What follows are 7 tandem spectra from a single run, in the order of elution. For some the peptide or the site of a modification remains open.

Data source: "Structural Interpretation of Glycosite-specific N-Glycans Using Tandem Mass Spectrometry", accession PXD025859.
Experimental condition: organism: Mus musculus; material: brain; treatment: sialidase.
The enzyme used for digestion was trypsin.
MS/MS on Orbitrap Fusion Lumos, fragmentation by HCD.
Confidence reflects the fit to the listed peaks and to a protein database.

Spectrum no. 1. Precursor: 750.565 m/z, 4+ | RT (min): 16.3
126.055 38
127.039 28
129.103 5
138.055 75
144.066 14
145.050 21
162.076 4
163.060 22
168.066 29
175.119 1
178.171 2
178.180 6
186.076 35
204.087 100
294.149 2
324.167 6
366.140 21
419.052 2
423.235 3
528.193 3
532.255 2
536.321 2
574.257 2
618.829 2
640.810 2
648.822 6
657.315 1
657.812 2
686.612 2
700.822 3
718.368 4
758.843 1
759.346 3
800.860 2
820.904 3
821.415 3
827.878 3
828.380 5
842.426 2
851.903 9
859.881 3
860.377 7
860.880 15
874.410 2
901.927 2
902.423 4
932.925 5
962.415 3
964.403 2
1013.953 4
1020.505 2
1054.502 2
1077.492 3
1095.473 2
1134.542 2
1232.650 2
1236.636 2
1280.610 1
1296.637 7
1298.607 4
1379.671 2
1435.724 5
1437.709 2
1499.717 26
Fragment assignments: y2 (294.149) | y4 (532.255) | y7 (874.410) | b3 (324.167) | b4 (423.235) | b5 (536.321) | y1-H2O (129.103) | HexNAc fragment (138.055) | HexNAc fragment (144.066) | HexNAc-2H2O (168.066) | HexNAc-H2O (186.076) | HexNAc (204.087) | HexHexNAc (366.140) | Hex2HexNAc (528.193) | Y0^2 (648.822) | Y2^2 (851.903) | Y3^2 (932.925) | Y4^2 (1013.953) | Y0 (1296.637) | Y1 (1499.717)
Matches:
* VSHVLN[Glycan:HexNAc2Hex8]DTHM[Oxidation]K (confidence 0.90)
Backbone bonds with an ion: 5 of 10 | Precursor neutral mass: 2998.231 Da

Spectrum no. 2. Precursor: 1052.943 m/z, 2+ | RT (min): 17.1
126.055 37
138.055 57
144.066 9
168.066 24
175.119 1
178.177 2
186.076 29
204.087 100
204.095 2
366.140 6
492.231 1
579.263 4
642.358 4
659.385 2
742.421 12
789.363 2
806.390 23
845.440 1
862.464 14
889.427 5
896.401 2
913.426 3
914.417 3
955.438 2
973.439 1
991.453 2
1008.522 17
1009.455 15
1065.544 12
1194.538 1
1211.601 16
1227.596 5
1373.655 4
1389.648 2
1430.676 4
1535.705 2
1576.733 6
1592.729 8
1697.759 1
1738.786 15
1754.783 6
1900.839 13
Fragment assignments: y4 (492.231) | y5 (579.263) | HexNAc fragment (138.055) | HexNAc fragment (144.066) | HexNAc-2H2O (168.066) | HexNAc-H2O (186.076) | HexNAc (204.087) | HexHexNAc (366.140) | Y0 (806.390) | Y1 (1009.455)
Matches:
* N[Glycan:HexNAc4Hex3]ISSEEK (confidence 0.90)
Backbone bonds with an ion: 2 of 6 | Precursor neutral mass: 2103.871 Da

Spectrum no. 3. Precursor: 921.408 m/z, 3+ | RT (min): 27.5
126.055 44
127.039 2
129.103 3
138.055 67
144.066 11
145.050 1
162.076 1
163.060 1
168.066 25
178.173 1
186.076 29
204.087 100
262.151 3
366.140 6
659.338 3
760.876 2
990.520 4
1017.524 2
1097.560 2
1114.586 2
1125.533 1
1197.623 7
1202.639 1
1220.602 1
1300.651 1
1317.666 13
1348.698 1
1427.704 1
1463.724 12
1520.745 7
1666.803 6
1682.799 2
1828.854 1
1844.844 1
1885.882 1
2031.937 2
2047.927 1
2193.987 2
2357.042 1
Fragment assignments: none made
Matches: none found
Precursor neutral mass: 2761.202 Da

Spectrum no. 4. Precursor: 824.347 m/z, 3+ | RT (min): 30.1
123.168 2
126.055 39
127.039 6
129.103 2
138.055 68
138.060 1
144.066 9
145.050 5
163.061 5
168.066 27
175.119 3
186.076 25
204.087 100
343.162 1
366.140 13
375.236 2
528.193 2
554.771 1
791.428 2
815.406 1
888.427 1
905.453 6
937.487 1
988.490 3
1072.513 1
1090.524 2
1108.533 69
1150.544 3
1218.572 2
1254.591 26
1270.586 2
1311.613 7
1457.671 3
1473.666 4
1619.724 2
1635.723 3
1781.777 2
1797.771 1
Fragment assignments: y1 (175.119) | y3 (375.236) | HexNAc fragment (138.055) | HexNAc fragment (144.066) | HexNAc-2H2O (168.066) | HexNAc-H2O (186.076) | HexNAc (204.087) | HexHexNAc (366.140) | Hex2HexNAc (528.193) | Y1^2 (554.771) | Y0 (905.453) | Y1 (1108.533) | Y1+Fuc (1254.591) | Y2 (1311.613) | Y2+Fuc (1457.671) | Y3 (1473.666) | Y4 (1635.723) | Y5 (1797.771)
Matches:
* AMDN[Glycan:HexNAc3Hex5Fuc1]VTVR (confidence 0.90)
Backbone bonds with an ion: 2 of 7 | Precursor neutral mass: 2470.019 Da

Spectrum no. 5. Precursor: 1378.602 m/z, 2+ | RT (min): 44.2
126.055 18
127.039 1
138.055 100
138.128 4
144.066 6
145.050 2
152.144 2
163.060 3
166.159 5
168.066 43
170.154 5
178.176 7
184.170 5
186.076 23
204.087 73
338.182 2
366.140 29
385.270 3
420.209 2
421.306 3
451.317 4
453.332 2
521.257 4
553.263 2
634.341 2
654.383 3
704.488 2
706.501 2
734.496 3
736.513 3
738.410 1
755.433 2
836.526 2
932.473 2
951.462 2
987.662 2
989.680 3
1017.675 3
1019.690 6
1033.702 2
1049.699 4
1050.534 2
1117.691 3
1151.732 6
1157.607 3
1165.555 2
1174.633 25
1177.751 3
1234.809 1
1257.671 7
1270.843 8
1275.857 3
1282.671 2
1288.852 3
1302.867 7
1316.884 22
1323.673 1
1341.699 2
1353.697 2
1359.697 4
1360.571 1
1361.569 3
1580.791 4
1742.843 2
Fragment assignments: y4 (420.209) | y5 (521.257) | y6 (634.341) | b6 (654.383) | b7 (755.433) | b7-NH3 (738.410) | HexNAc fragment (138.055) | HexNAc fragment (144.066) | HexNAc-2H2O (168.066) | HexNAc-H2O (186.076) | HexNAc (204.087) | HexHexNAc (366.140) | Y0 (1174.633) | Y2 (1580.791) | Y3 (1742.843)
Matches:
* IVDVN[Glycan:HexNAc3Hex6]LTSEGK (confidence 0.90)
Backbone bonds with an ion: 3 of 10 | Precursor neutral mass: 2755.189 Da

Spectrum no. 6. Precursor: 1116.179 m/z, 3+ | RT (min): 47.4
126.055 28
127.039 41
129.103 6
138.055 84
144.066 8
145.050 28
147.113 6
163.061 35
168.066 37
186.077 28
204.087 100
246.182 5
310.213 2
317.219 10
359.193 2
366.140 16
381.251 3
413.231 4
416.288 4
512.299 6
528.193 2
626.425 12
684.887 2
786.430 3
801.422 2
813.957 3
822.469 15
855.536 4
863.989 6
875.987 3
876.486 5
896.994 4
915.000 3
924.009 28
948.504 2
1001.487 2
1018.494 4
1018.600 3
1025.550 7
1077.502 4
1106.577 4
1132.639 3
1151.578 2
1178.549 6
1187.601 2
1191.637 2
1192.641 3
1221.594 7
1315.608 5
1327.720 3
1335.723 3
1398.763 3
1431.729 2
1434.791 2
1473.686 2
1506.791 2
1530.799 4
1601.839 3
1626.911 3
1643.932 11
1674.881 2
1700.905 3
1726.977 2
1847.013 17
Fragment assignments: y1 (147.113) | y2 (246.182) | y3 (317.219) | y4 (416.288) | y6 (626.425) | y8 (855.536) | y9 (1018.600) | y10 (1132.639) | y12^2 (684.887) | b3 (413.231) | b4 (512.299) | b11 (1327.720) | b12 (1398.763) | y1-H2O (129.103) | b8-NH3 (1001.487) | HexNAc fragment (138.055) | HexNAc fragment (144.066) | HexNAc-2H2O (168.066) | HexNAc-H2O (186.077) | HexNAc (204.087) | HexHexNAc (366.140) | Hex2HexNAc (528.193) | Y0^2 (822.469) | Y1^2 (924.009) | Y2^2 (1025.550) | Y3^2 (1106.577) | Y4^2 (1187.601) | Y0 (1643.932) | Y1 (1847.013) | internal PLV (310.213) | internal PLVA (381.251)
Matches:
* KFHVN[Glycan:HexNAc2Hex8]YTQPLVAVK (confidence 0.90)
Backbone bonds with an ion: 10 of 13 | Precursor neutral mass: 3345.515 Da

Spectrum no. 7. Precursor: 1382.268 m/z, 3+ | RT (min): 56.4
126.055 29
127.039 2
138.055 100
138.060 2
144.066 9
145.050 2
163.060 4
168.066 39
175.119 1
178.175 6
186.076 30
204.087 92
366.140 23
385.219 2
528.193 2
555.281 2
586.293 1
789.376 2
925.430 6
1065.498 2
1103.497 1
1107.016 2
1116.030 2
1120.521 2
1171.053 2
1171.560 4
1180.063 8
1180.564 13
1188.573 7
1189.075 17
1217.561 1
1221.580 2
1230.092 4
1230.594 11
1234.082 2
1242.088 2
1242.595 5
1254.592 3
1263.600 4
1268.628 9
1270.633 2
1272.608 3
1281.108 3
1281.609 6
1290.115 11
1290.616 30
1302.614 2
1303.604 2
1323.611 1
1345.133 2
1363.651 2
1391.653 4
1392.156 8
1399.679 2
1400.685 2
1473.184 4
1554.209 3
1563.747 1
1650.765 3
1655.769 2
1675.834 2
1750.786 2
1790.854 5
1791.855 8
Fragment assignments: y3 (385.219) | y5 (586.293) | b4 (555.281) | b8 (925.430) | b10 (1171.560) | b11 (1270.633) | b12 (1399.679) | b14 (1675.834) | b15 (1790.854) | y14-NH3 (1650.765) | b19-NH3^2 (1107.016) | HexNAc fragment (138.055) | HexNAc fragment (144.066) | HexNAc-2H2O (168.066) | HexNAc-H2O (186.076) | HexNAc (204.087) | HexHexNAc (366.140) | Hex2HexNAc (528.193) | Y1^2 (1290.115) | Y2^2 (1391.653) | Y1^2+i (1290.616) | Y2^2+i (1392.156) | b12+i (1400.685) | b15+i (1791.855)
Matches:
* HNFRPGTDFVVEYIDSNHTK plus an N-glycan near 1769 Da; its composition is open (confidence 0.90)
Precursor neutral mass: 4143.782 Da